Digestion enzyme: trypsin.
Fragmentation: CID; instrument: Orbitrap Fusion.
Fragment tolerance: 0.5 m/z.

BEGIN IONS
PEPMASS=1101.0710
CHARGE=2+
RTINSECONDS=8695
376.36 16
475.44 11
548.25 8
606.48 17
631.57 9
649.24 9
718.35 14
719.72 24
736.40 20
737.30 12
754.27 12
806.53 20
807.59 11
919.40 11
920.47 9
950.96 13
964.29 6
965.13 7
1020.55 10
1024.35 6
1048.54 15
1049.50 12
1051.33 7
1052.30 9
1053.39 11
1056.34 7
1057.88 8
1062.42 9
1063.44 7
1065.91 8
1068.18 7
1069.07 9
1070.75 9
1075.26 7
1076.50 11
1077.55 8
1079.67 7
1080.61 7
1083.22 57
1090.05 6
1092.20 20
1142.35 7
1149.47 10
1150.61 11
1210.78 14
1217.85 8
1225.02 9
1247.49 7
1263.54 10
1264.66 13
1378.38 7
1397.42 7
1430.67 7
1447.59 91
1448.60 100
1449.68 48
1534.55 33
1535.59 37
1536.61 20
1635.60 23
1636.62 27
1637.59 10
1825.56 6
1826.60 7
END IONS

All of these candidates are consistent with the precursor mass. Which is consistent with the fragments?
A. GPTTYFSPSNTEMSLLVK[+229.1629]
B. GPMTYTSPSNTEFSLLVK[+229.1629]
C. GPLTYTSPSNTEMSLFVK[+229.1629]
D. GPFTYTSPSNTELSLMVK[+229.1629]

Option D. Compare the matched b and y ions: 12 for A, 4 for B, 5 for C and 17 for D.

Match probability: 99%
Labelled peaks: y11 iso1 (1448.60), y11 (1447.59), y12 iso1 (1535.59), y12 (1534.55), y13 iso1 (1636.62), y13 (1635.60), parent-H2O^2 (1092.20), b7-H2O (736.40), y5 (806.53), y3 (606.48), y1 (376.36), y7 (1048.54), y15^2 (950.96), b12-H2O (1264.66), b7-H2O iso1 (737.30), b7 (754.27), y7 iso1 (1049.50), y6 (919.40), y2 (475.44), y5 iso1 (807.59), y8 (1149.47), y9 (1263.54), b6-H2O (649.24), b10 (1052.30), b5-H2O (548.25), b17 iso1 (1826.60), b13-NH3 (1378.38), y11-NH3 (1430.67), b17 (1825.56)